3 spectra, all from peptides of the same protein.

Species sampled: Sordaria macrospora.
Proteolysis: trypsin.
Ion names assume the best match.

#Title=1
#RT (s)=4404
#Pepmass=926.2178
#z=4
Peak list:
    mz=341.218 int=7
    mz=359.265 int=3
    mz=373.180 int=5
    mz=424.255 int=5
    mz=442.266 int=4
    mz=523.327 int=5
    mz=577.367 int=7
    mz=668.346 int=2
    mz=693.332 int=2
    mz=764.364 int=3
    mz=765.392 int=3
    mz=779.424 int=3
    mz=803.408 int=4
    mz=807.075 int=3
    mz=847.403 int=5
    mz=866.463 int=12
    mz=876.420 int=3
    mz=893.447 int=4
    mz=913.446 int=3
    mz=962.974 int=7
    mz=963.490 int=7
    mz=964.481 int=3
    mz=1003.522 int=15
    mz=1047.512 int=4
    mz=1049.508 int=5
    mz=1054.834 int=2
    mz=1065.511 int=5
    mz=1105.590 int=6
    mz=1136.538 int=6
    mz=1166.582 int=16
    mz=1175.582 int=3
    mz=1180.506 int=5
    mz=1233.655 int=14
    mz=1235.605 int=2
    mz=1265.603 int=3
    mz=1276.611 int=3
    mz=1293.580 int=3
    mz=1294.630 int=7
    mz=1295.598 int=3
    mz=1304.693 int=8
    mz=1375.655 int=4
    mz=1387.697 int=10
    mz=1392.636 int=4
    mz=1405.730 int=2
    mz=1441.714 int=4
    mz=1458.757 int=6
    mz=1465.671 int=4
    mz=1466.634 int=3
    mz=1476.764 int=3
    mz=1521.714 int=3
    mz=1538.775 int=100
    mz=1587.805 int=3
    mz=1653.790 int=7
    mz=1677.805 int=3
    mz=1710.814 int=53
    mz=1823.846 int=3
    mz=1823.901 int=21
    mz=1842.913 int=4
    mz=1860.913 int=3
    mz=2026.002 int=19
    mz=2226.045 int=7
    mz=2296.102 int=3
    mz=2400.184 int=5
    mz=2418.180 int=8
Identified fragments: 359.265 -> y3 +IVK, 577.367 -> y5 +AF, 779.424 -> y7 +SD, 866.463 -> y8 +S, 1003.522 -> y9 +H, 1166.582 -> y10 +Y, 1294.630 -> y11 +Q, 1441.714 -> y12 +F, 1538.775 -> y13 +P, 1653.790 -> y14 +D, 1710.814 -> y15 +G, 1823.901 -> y16 +I, 962.974 -> y17^2 +T, 2026.002 -> y18 +T, 2226.045 -> y20 +EA, 341.218 -> b3 +VLQ, 442.266 -> b4 +T, 1105.590 -> b11, 1233.655 -> b12 +Q, 1304.693 -> b13 +A, 1405.730 -> b14 +T, 1476.764 -> b15 +A, 803.408 -> b16^2 +E, 1276.611 -> y11-H2O, 1521.714 -> y13-NH3, 847.403 -> y15-NH3^2, 424.255 -> b4-H2O, 523.327 -> b5-H2O, 1458.757 -> b15-H2O, 1587.805 -> b16-H2O, 1860.913 -> b19-H2O
Putative peptide: VLQTVGDLHAAQATAEATTIGDPFQYHSSDAFIVK
Confidence: 99%

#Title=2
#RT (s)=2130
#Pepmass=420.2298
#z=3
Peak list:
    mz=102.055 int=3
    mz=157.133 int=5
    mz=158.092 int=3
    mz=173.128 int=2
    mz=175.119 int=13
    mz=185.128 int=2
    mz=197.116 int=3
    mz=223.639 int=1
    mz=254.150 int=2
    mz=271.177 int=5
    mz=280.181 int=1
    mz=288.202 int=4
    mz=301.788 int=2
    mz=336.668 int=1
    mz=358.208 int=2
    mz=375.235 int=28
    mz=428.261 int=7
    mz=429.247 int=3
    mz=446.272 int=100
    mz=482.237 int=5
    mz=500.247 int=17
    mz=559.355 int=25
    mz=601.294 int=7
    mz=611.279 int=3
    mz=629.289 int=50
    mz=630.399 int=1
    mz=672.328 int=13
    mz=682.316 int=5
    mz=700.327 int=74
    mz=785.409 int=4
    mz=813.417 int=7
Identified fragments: 175.119 -> y1 +R, 288.202 -> y2 +L, 375.235 -> y3 +S, 446.272 -> y4 +A, 223.639 -> y4^2, 559.355 -> y5 +I, 280.181 -> y5^2, 630.399 -> y6 +A, 500.247 -> b4, 629.289 -> b5 +E, 700.327 -> b6 +A, 813.417 -> b7 +I, 158.092 -> y1-NH3, 271.177 -> y2-NH3, 358.208 -> y3-NH3, 428.261 -> y4-H2O, 429.247 -> y4-NH3, 482.237 -> b4-H2O, 611.279 -> b5-H2O, 682.316 -> b6-H2O, 102.055 -> a1, 601.294 -> a5, 672.328 -> a6, 157.133 -> AI-CO internal, 185.128 -> AI internal
Putative peptide: ERVDEAIASLR
Confidence: 99%

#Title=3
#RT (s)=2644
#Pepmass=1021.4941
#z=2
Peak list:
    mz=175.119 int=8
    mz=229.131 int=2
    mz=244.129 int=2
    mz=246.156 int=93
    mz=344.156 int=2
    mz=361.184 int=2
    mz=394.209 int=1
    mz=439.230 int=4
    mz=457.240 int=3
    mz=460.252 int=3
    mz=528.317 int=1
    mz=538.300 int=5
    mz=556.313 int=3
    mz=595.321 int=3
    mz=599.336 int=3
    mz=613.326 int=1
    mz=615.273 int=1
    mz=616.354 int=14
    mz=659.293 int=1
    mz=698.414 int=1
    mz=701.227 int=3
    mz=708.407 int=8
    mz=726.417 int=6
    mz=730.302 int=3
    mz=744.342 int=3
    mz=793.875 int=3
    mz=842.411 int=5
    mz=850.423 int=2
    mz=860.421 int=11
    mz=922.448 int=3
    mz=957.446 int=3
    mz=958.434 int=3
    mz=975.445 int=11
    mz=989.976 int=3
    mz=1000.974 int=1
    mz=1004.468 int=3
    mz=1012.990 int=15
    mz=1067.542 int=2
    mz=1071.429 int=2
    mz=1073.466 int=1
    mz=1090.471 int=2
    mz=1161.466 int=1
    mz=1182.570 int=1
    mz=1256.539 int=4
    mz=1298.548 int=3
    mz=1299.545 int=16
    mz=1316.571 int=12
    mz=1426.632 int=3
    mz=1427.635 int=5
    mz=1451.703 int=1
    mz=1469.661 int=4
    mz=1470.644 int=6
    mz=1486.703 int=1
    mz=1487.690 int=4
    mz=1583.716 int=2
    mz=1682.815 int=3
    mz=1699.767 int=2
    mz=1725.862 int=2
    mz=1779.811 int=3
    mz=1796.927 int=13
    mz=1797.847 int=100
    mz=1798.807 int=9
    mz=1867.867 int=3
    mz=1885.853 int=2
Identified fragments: 175.119 -> y1 +R, 246.156 -> y2 +A, 361.184 -> y3 +D, 460.252 -> y4 +V, 616.354 -> y5 +R, 860.421 -> y7 +ED, 975.445 -> y8 +D, 1090.471 -> y9 +D, 1316.571 -> y11 +PE, 957.446 -> y18^2, 344.156 -> b5, 457.240 -> b6 +L, 556.313 -> b7 +V, 613.326 -> b8 +G, 726.417 -> b9 +L, 1067.542 -> b12 +PED, 1182.570 -> b13 +D, 1426.632 -> b15 +ED, 1867.867 -> b19, 229.131 -> y2-NH3, 599.336 -> y5-NH3, 842.411 -> y7-H2O, 958.434 -> y8-NH3, 1073.466 -> y9-NH3, 1298.548 -> y11-H2O, 1299.545 -> y11-NH3, 1469.661 -> y13-NH3, 439.230 -> b6-H2O, 538.300 -> b7-H2O, 595.321 -> b8-H2O, 708.407 -> b9-H2O, 1779.811 -> b18-NH3, 528.317 -> a7, 1012.990 -> precursor-NH3^2, 701.227 -> PEDDED internal
Putative peptide: GAAGSLVGLPEDDEDRVDAR
Confidence: 99%

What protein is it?
Vacuolar protein sorting-associated protein 17 (SMACR_07366, A0A8S8ZS11).

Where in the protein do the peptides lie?
VLQTVGDLHAAQATAEATTIGDPFQYHSSDAFIVK (392-426), ERVDEAIASLR (465-475), GAAGSLVGLPEDDEDRVDAR (633-652).

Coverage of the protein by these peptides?
The peptides include 66 of the 663 residues of the protein (10%).